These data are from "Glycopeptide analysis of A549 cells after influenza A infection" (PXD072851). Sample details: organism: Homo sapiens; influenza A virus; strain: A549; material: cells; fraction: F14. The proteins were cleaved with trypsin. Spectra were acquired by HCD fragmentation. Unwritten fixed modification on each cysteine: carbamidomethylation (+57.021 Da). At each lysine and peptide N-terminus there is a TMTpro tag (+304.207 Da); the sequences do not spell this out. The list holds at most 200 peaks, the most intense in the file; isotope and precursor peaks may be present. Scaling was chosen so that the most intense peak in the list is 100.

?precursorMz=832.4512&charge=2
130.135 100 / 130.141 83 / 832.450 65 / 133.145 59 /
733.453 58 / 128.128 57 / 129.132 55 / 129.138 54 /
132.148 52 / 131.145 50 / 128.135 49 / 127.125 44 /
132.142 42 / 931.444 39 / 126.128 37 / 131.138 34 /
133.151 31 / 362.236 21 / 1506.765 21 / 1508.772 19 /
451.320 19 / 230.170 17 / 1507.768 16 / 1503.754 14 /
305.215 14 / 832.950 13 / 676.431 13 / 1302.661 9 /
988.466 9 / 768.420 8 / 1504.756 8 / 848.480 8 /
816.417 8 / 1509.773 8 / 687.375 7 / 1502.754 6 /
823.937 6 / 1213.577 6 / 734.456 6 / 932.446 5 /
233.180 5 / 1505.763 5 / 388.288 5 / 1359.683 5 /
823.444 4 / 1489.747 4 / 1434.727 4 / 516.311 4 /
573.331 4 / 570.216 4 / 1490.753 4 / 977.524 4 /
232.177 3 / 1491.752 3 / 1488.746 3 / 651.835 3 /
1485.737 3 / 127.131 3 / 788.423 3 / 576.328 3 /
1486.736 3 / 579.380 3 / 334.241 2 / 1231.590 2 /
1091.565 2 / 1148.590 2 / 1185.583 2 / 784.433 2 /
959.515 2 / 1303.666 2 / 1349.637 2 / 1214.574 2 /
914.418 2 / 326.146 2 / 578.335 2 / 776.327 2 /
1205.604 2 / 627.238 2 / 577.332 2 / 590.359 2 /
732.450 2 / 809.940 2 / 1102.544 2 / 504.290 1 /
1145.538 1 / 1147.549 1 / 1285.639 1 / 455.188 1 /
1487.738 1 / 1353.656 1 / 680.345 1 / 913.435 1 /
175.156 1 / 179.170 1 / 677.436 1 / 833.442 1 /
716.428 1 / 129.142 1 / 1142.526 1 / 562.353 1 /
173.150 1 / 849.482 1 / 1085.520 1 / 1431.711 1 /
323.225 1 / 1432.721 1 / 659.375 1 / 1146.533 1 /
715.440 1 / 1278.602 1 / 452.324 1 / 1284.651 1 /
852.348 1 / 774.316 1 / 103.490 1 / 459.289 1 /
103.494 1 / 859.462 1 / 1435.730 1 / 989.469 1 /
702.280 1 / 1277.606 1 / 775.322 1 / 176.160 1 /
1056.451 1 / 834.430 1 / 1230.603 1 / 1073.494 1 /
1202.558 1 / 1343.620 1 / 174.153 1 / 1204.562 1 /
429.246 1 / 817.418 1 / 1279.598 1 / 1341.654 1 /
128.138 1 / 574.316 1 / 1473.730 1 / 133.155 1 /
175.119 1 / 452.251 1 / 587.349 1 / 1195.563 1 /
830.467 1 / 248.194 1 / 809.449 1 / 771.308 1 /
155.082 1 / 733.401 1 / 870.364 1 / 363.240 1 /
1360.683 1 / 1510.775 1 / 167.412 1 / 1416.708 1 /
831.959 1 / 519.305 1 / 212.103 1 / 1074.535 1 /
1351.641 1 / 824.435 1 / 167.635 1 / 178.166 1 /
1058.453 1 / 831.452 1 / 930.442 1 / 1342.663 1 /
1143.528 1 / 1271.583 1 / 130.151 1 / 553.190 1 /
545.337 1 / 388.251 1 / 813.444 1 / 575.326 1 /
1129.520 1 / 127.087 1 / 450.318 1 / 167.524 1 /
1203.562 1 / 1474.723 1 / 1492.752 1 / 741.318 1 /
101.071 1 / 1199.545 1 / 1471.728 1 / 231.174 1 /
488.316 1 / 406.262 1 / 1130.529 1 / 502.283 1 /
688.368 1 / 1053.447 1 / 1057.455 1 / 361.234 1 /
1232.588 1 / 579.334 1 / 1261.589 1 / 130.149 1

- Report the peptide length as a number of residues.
  11 amino acid residues.

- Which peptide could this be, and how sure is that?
  GPGGNEDGPQK (near certain, 99%)

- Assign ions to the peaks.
  101.07 immonium Q; 126.13 tag reporter; 127.09 int. PG-CO; 127.13 tag reporter; 127.13 tag reporter; 128.13 tag reporter; 128.14 tag reporter; 128.14 tag reporter; 129.13 tag reporter; 129.14 tag reporter; 129.14 tag reporter; 130.14 tag reporter; 130.14 tag reporter; 131.14 tag reporter; 131.15 tag reporter; 132.14 tag reporter; 132.15 tag reporter; 133.15 tag reporter; 133.15 tag reporter; 133.16 tag reporter; 155.08 int. PG; 212.10 int. PGG; 305.22 intact tag; 326.15 int. PGGN; 334.24 a_1; 362.24 b_1; 363.24 b_1 M+1; 451.32 y_1; 452.32 y_1 M+1; 455.19 int. PGGNE; 459.29 b_2; 488.32 a_3; 516.31 b_3; 545.34 a_4; 562.35 y_2-NH3; 570.22 int. PGGNED; 573.33 b_4; 579.38 y_2; 651.84 y_10^2; 676.43 y_3; 677.44 y_3 M+1; 687.38 b_5; 715.44 y_4-H2O; 716.43 y_4-NH3; 733.45 y_4; 734.46 y_4 M+1; 788.42 a_6; 816.42 b_6; 817.42 b_6 M+1; 823.44 precursor-H2O^2; 823.94 precursor-NH3^2; 824.44 precursor-NH3^2 M+1; 830.47 y_5-H2O; 832.45 precursor^2; 832.95 precursor^2 M+1; 848.48 y_5; 849.48 y_5 M+1; 913.44 b_7-H2O; 914.42 b_7-NH3; 931.44 b_7; 932.45 b_7 M+1; 959.52 y_6-H2O; 977.52 y_6; 988.47 b_8; 989.47 b_8 M+1; 1074.54 y_7-NH3; 1085.52 b_9; 1091.57 y_7; 1148.59 y_8; 1185.58 a_10; 1195.56 b_10-H2O; 1205.60 y_9; 1213.58 b_10; 1214.57 b_10 M+1; 1284.65 y_10-H2O; 1285.64 y_10-NH3; 1302.66 y_10; 1303.67 y_10 M+1

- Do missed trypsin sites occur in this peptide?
  Missed sites: 0.

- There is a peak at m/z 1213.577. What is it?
  Peak m/z 1213.577 -> b_10: the first 10 residues (GPGGNEDGPQ), charge 1+.

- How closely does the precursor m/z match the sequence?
  Expected m/z 832.4484; deviation +3.4 ppm.

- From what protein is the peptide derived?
  E3 ubiquitin-protein ligase TRIM47 (TRIM47, Q96LD4, Homo sapiens), residues 386 to 396.